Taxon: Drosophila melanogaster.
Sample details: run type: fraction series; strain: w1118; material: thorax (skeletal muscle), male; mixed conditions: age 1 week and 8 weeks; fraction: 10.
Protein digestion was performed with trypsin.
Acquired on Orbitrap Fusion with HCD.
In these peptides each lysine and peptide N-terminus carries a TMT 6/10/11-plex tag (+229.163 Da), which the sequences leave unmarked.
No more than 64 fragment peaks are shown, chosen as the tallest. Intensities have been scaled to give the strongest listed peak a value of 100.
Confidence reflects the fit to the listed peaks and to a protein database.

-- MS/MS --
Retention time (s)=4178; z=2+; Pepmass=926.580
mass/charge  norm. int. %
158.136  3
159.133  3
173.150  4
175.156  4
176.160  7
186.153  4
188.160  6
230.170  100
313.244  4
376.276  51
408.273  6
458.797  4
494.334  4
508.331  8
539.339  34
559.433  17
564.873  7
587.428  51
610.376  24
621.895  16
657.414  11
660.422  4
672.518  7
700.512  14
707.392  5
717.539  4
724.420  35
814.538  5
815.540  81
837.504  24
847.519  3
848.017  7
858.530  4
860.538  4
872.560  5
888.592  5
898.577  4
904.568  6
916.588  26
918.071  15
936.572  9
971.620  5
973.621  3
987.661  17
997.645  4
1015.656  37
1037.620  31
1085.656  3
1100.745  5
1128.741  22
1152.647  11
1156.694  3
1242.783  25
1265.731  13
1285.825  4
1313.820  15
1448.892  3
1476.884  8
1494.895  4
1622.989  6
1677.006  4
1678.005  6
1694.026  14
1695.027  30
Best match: KLDTVINAYK (99%)
Explained intensity: 81% | Backbone bonds with an ion: 9 of 9 | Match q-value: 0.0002 | Measured neutral mass: 1851.145 Da | Order taken from the database: none
Peak identities:
230.170  intact tag
376.276  y1
508.331  b5++
539.339  y2
559.433  a1
564.873  b6++
587.428  b1
610.376  y3
621.895  b7++
657.414  b8++
672.518  a2
700.512  b2
707.392  y4-NH3
724.420  y4
815.540  b3
837.504  y5
888.592  a4
898.577  b4-H2O
916.588  b4
918.071  parent-NH3++
936.572  y6
987.661  a5
997.645  b5-H2O
1015.656  b5
1037.620  y7
1100.745  a6
1128.741  b6
1152.647  y8
1242.783  b7
1265.731  y9
1285.825  a8
1313.820  b8
1448.892  a9
1476.884  b9